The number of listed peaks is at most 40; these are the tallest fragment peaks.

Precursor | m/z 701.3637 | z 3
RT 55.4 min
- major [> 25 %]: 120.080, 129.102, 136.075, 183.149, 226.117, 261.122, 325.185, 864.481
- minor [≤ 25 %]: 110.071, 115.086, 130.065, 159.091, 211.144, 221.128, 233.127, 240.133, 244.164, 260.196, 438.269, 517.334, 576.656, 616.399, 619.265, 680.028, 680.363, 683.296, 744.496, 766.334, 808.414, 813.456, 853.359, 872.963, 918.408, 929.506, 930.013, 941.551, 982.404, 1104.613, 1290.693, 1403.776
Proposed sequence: M[Oxidation]REWFSETFQKVKEKL
Confidence in the match: almost certain, 98%
Runners-up: none close
Modified residues: oxidation on M1
Elemental formula: C96H148N24O27S
Calculated mass: 2101.0666 Da
Precursor error: +1.2 ppm
Explained intensity: 22%
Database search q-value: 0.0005
Measured neutral mass: 2101.069 Da
Order not fixed by the main ion series: M1-W4, T8-Q10, K13-E14, K15-L16
Matched peaks: immonium F 120.080, immonium W 159.091, y2 260.196, y4 517.334, y5 616.399, b4 619.265, precursor-CH4SO^3 680.028, precursor-CH4SO^3+i 680.363, y6 744.496, b5 766.334, b6 853.359, b7-CH4SO 918.408, b7 982.404

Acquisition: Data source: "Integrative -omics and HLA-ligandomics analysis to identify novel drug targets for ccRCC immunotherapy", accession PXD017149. Derived from Homo sapiens. Recorded for this sample: material: tumor tissue; clinical group: clear cell renal cell carcinoma; extract: HLA class II peptides (Tü39 and L243 immunoprecipitation). Which protease was used? None; the peptides were measured undigested. Spectra were recorded on LTQ Orbitrap using HCD fragmentation.